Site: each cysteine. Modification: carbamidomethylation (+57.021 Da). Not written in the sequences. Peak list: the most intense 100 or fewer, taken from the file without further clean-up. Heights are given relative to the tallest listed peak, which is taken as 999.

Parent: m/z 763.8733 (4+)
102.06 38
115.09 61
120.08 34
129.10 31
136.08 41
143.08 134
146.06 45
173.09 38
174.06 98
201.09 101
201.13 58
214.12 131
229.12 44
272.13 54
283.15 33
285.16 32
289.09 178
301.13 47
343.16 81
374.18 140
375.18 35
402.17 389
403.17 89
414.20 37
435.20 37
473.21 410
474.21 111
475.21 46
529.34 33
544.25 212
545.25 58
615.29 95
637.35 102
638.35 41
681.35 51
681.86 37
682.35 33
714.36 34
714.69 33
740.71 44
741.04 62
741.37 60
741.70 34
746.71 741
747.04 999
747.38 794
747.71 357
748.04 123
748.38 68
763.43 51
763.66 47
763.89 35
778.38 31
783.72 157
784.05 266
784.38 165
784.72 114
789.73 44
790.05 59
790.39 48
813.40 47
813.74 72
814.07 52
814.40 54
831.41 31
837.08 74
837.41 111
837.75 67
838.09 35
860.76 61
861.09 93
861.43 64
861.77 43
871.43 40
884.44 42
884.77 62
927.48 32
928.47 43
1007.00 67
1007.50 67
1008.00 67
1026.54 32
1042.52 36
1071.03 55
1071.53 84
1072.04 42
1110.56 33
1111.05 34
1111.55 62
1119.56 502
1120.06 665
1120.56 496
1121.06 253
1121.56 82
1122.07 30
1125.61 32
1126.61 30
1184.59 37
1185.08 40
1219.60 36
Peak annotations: immonium E = 102.06, AA-CO internal = 115.09, y1-H2O = 129.10, AA internal = 143.08, a1 = 146.06, AE-CO internal = 173.09, b1 = 174.06, AE internal = 201.09, DL-CO internal = 201.13, AAA internal = 214.12, DL internal = 229.12, AAE internal = 272.13, AAAA internal = 285.16, b2 = 289.09, AAAE internal = 343.16, a3 = 374.18, a3+i = 375.18, b3 = 402.17, b3+i = 403.17, y3 = 435.20, b4 = 473.21, b4+i = 474.21, b4+2i = 475.21, b5 = 544.25, b5+i = 545.25, b6 = 615.29, y11^2 = 681.35, y11^2+i = 681.86, y19^3 = 714.36, y19^3+i = 714.69, y20^3 = 746.71, y20^3+i = 747.04, y20^3+2i = 747.38, y20^3+3i = 747.71, y21^3 = 789.73, y22^3 = 813.40, y22^3+i = 813.74, y22^3+2i = 814.07, y22^3+3i = 814.40, y23^3 = 837.08, y23^3+i = 837.41, y23^3+2i = 837.75, y23^3+3i = 838.09, y24^3 = 860.76, y24^3+i = 861.09, y24^3+2i = 861.43, y24^3+3i = 861.77, y25^3 = 884.44, y25^3+i = 884.77, y17^2 = 1007.00, y17^2+i = 1007.50, y17^2+2i = 1008.00, y18^2 = 1042.52, y19^2 = 1071.03, y19^2+i = 1071.53, y19^2+2i = 1072.04, y20-H2O^2 = 1110.56, y20^2 = 1119.56, y20^2+i = 1120.06, y20^2+2i = 1120.56, y20^2+3i = 1121.06, y22^2 = 1219.60
Putative peptide: [Acetyl]-MDLAAAAEPGAGSQHLEVRDEVAEKCQK
ID confidence: confident
Runners-up: none
Modified residues: acetylation on the N-terminus | Molecular formula: C126H206N38O46S2 | Monoisotopic mass: 3051.4390 Da | Intensity explained: 80% | Bond coverage: 13 of 27 | Taxon: Homo sapiens | Observed mass: 3051.464 Da | Stretches of unproven order: G12-E17, V18-K25, C26-K28

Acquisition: Sampled organism(s): Homo sapiens. Sample conditions: extract: whole proteome; method: triplex SILAC (light/medium/heavy), basic reversed-phase fractionation, Q Exactive; silac mix: light DMSO, medium lenalidomide 1 uM, heavy lenalidomide 10 uM; fraction: 19. Proteolysis: trypsin. Ion dissociation was performed by HCD.